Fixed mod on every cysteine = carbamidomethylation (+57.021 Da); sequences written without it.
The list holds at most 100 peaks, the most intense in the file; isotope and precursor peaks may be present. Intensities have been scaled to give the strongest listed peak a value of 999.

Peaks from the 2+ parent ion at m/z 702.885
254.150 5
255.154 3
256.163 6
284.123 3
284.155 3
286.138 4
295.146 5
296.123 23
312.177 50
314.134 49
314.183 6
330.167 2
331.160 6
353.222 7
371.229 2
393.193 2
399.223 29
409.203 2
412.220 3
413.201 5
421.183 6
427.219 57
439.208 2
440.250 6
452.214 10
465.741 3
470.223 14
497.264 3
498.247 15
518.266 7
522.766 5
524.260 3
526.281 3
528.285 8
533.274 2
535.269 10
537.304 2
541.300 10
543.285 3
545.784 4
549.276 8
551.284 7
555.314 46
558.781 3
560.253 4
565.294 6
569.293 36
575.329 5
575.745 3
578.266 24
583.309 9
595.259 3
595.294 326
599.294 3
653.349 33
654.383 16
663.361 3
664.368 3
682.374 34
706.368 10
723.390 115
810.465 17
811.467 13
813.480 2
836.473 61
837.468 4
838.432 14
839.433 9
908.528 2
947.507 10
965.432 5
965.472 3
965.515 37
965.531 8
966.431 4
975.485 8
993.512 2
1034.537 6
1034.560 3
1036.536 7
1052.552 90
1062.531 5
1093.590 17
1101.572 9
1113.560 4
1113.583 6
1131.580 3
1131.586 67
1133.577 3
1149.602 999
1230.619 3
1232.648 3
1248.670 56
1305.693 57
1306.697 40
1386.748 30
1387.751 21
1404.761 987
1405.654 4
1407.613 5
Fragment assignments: 312.177 y2+ +HR, 498.247 y4+ +GE, 595.294 y5+ +P, 723.390 y6+ +K, 836.473 y7+ +I, 965.515 y8+ +E, 1052.552 y9+ +S, 1149.602 y10+ +P, 1248.670 y11+ +V, 1305.693 y12+ +G, 653.349 y12++, 256.163 b3+ +VGV, 353.222 b4+ +P, 440.250 b5+ +S, 569.293 b6+ +E, 682.374 b7+ +I, 810.465 b8+ +K, 1093.590 b11+ +PGE, 578.266 y5-NH3+, 706.368 y6-NH3+, 1034.537 y9-H2O+, 518.266 y9-NH3++, 1131.586 y10-H2O+, 551.284 b6-H2O+, 541.300 a6+, 654.383 a7+, 1404.761 parent+, 254.150 int. GVP, 284.123 int. PGE, 296.123 int. PSE-H2O, 314.134 int. PSE, 330.167 int. SEI, 371.229 int. EIK, 412.220 int. KPGE, 413.201 int. VPSE, 421.183 int. PGEH, 427.219 int. PSEI, 555.314 int. PSEIK, 811.467 b8+ M+1, 1306.697 y12+ M+1
Peptide: VGVPSEIKPGEHR
Est. probability: 99%
Calculated mass: 1403.7521 Da
Share of listed intensity explained: 90%
Observed mass: 1403.755 Da
Order not shown by the fragments: G10-E11, H12-R13

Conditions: Sample source (organism): Caulobacter vibrioides NA1000. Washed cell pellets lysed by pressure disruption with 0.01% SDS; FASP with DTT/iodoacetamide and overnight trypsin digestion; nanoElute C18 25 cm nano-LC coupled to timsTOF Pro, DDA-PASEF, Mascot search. Digest: trypsin. The instrument used was timsTOF Pro.